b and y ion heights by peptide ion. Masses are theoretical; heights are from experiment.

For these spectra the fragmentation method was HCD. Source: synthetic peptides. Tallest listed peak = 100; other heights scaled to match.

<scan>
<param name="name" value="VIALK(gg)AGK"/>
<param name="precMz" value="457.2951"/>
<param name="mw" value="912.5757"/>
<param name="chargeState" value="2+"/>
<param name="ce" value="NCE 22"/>
<mz_values>147.11 204.13 213.16 275.17 284.20 351.22 397.28 407.76 517.31 630.39 639.42 701.43 710.46 814.51</mz_values>
<intensity_values>1 3 41 5 11 6 3 7 11 13 3 100 2 5</intensity_values>
<annotation>"y1" "y2" "b2" "y3" "b3" "y6(2+)" "b4" "y7(2+)" "y4" "y5" "b5" "y6" "b6" "y7"</annotation>
</scan>

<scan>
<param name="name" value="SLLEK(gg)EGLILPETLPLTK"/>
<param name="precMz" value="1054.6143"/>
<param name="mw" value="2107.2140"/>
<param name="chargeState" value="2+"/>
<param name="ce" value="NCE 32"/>
<mz_values>147.11 201.12 248.16 314.21 361.24 443.25 458.30 571.38 672.43 685.39 801.47 814.43 833.49 871.45 898.52 984.54 1011.61 1097.62 1124.69 1210.70 1237.78 1294.80 1423.84 1537.85 1650.93 1665.98 1795.02</mz_values>
<intensity_values>2 18 18 11 2 8 100 10 11 11 2 9 6 3 93 13 49 15 30 14 8 36 26 2 2 4 2</intensity_values>
<annotation>"y1" "b2" "y2" "b3" "y3" "b4" "y4" "y5" "y6" "b5" "y7" "b6" "y14(2+)" "b7" "y8" "b8" "y9" "b9" "y10" "b10" "y11" "y12" "y13" "b13" "b14" "y14" "y15"</annotation>
</scan>

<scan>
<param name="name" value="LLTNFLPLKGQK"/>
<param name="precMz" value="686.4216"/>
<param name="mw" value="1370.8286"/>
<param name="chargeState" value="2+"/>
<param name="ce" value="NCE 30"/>
<mz_values>147.11 227.18 328.22 332.19 442.27 460.29 522.81 573.34 589.33 629.88 670.42 702.42 783.51 930.58 1044.62 1145.67 1225.73</mz_values>
<intensity_values>15 34 8 18 6 7 8 47 15 15 100 3 33 21 14 34 2</intensity_values>
<annotation>"y1" "b2" "b3" "y3" "b4" "y4" "y9(2+)" "y10(2+)" "b5" "y11(2+)" "y6" "b6" "y7" "y8" "y9" "y10" "b11"</annotation>
</scan>

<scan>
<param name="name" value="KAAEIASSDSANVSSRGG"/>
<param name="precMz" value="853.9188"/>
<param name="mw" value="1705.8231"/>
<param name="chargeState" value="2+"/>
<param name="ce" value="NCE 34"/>
<mz_values>200.14 271.18 289.16 376.19 400.22 463.23 513.30 562.29 584.34 671.37 676.34 747.37 758.40 787.89 816.40 834.41 873.43 949.43 960.46 1031.50 1036.47 1123.50 1145.54 1194.53 1244.61 1307.62 1436.66 1507.70</mz_values>
<intensity_values>13 18 3 8 28 28 31 10 17 6 11 11 3 3 2 63 7 18 1 3 32 78 2 100 2 29 6 3</intensity_values>
<annotation>"b2" "b3" "y3" "y4" "b4" "y5" "b5" "y6" "b6" "b7" "y7" "y8" "b8" "b16(2+)" "b17(2+)" "y9" "b9" "y10" "b10" "b11" "y11" "y12" "b12" "y13" "b13" "y14" "y15" "y16"</annotation>
</scan>

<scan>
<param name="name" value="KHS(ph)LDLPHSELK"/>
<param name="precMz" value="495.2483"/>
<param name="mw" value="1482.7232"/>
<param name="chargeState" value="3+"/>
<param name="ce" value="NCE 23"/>
<mz_values>147.11 260.20 266.16 307.17 331.14 355.70 387.68 412.24 436.21 476.27 504.74 526.29 609.79 612.77 661.27 669.32 678.32 710.38 774.35</mz_values>
<intensity_values>31 66 23 12 5 55 17 82 7 15 7 13 27 66 35 33 100 26 19</intensity_values>
<annotation>"y1" "y2" "b2" "y5(2+)" "b5(2+)" "y6(2+)" "b6(2+)" "y7(2+)" "b7(2+)" "y4" "b8(2+)" "y9(2+)" "y10(2+)" "b10(2+)" "b5" "b11(2+)" "y11(2+)" "y6" "b6"</annotation>
</scan>

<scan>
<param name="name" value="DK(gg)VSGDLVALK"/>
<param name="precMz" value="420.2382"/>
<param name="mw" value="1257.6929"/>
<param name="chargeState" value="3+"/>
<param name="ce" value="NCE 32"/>
<mz_values>147.11 215.65 260.20 301.15 331.23 358.17 430.30 457.24 543.39 544.27 658.41 715.43 716.32 802.47 829.41 901.54</mz_values>
<intensity_values>71 7 53 6 100 45 89 51 26 14 26 48 29 50 14 7</intensity_values>
<annotation>"y1" "y4(2+)" "y2" "b5(2+)" "y3" "b2" "y4" "b3" "y5" "b4" "y6" "y7" "b6" "y8" "b7" "y9"</annotation>
</scan>

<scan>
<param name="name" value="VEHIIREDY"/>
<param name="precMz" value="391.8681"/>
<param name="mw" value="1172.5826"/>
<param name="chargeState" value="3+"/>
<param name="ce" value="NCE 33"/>
<mz_values>182.08 183.59 229.12 297.11 348.17 366.18 374.73 473.24 496.76 537.76 582.25 695.34 808.42</mz_values>
<intensity_values>26 2 4 3 5 30 3 30 5 6 35 75 100</intensity_values>
<annotation>"y1" "b3(2+)" "b2" "y2" "y5(2+)" "b3" "b6(2+)" "y7(2+)" "b8(2+)" "y8(2+)" "y4" "y5" "y6"</annotation>
</scan>

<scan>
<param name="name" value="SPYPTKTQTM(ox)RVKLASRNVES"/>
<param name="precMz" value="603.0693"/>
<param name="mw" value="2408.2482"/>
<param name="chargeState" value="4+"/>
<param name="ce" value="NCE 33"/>
<mz_values>106.05 185.09 348.16 512.27 579.31 602.66 622.01 655.69 688.04 691.34 692.71 703.38 725.73 742.40 753.91 762.37 768.74 774.75 817.94 868.46 875.46 932.51 983.03 1003.55 1031.56</mz_values>
<intensity_values>10 33 11 1 2 1 5 11 100 4 1 1 1 30 3 7 5 2 3 9 4 4 5 1 2</intensity_values>
<annotation>"y1" "b2" "b3" "b13(3+)" "y15(3+)" "b16(3+)" "y16(3+)" "y17(3+)" "y18(3+)" "y6" "b18(3+)" "y12(2+)" "b19(3+)" "y19(3+)" "y13(2+)" "y7" "b20(3+)" "y20(3+)" "y14(2+)" "y15(2+)" "y8" "y16(2+)" "y17(2+)" "y9" "y18(2+)"</annotation>
</scan>